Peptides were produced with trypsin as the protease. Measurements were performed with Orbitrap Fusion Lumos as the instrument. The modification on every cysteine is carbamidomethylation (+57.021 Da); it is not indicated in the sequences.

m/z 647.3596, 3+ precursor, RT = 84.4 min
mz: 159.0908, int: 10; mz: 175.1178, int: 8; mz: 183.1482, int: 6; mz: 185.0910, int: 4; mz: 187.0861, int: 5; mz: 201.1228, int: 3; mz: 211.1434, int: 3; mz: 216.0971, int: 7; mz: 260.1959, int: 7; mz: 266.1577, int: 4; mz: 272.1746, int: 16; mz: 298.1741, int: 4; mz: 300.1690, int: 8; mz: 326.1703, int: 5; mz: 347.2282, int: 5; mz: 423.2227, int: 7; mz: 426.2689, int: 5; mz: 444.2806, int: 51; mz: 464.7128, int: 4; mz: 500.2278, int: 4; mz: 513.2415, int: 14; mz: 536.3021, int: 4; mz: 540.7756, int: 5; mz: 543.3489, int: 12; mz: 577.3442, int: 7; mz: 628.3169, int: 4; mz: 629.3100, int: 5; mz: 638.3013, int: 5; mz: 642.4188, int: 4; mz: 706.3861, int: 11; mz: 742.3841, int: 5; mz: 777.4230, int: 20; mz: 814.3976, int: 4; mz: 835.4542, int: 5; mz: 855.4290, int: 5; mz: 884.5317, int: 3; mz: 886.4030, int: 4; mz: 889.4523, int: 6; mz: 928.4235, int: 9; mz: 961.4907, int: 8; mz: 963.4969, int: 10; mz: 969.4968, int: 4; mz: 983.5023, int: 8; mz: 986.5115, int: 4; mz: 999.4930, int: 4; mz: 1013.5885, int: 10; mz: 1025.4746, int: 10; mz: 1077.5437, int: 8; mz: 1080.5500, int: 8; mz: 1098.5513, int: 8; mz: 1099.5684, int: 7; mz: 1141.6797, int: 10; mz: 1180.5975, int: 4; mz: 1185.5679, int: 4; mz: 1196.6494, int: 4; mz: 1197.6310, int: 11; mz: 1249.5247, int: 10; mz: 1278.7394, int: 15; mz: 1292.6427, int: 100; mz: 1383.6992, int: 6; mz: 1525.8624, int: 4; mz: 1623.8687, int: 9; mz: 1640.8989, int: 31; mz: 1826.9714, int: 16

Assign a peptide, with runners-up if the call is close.
1. LWNTFHKEELVVPSLK	99%

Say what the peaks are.
444.2806 -> y4, 1640.8989 -> y14, 1826.9714 -> y15, 272.1746 -> y5^2+, 1278.7394 -> y11, 543.3489 -> y5, 1013.5885 -> y9, 159.0908 -> imm(W), 1141.6797 -> y10, 1623.8687 -> y14-NH3, 300.1690 -> b2, 260.1959 -> y2, 426.2689 -> y4-H2O, 347.2282 -> y3, 642.4188 -> y6, 298.1741 -> PSL internal, 1185.5679 -> b9, 500.2278 -> NTFH internal

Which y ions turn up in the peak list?
y2, y3, y4, y5, y6, y9, y10, y11, y14 and y15.